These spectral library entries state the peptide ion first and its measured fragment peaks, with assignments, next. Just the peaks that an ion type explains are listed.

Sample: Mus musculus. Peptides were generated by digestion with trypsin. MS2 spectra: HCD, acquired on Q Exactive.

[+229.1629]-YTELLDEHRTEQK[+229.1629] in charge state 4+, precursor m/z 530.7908
102.055, Intensität 191 [imm E]; 110.072, Intensität 233 [imm H]; 136.076, Intensität 36 [imm Y]; 229.118, Intensität 25 [internal LD];
230.170, Intensität 514 [intact tag]; 294.168, Intensität 30 [internal HR]; 343.199, Intensität 75 [y(6)³⁺]; 365.239, Intensität 70 [a(1)];
376.276, Intensität 377 [y(1)]; 393.233, Intensität 194 [b(1)]; 437.255, Intensität 29 [y(5)-NH3²⁺]; 445.767, Intensität 111 [y(5)²⁺];
466.287, Intensität 48 [a(2)]; 476.271, Intensität 138 [b(2)-H2O]; 487.306, Intensität 68 [y(2)-NH3]; 494.281, Intensität 253 [b(2)];
504.335, Intensität 146 [y(2)]; 505.782, Intensität 54 [y(6)-NH3²⁺]; 514.296, Intensität 408 [y(6)²⁺]; 524.258, Intensität 26 [internal EHRT];
569.812, Intensität 107 [y(7)-H2O²⁺]; 578.818, Intensität 287 [y(7)²⁺]; 595.330, Intensität 158 [a(3)]; 605.313, Intensität 86 [b(3)-H2O];
615.368, Intensität 29 [y(3)-H2O]; 623.324, Intensität 999 [b(3)]; 627.324, Intensität 48 [y(8)-H2O²⁺]; 627.824, Intensität 57 [y(8)-H2O²⁺+i];
633.376, Intensität 53 [y(3)]; 636.330, Intensität 382 [y(8)²⁺]; 692.873, Intensität 135 [y(9)²⁺]; 708.412, Intensität 70 [a(4)];
734.424, Intensität 135 [y(4)]; 736.408, Intensität 306 [b(4)]; 964.519, Intensität 43 [b(6)]
Probability: 0.99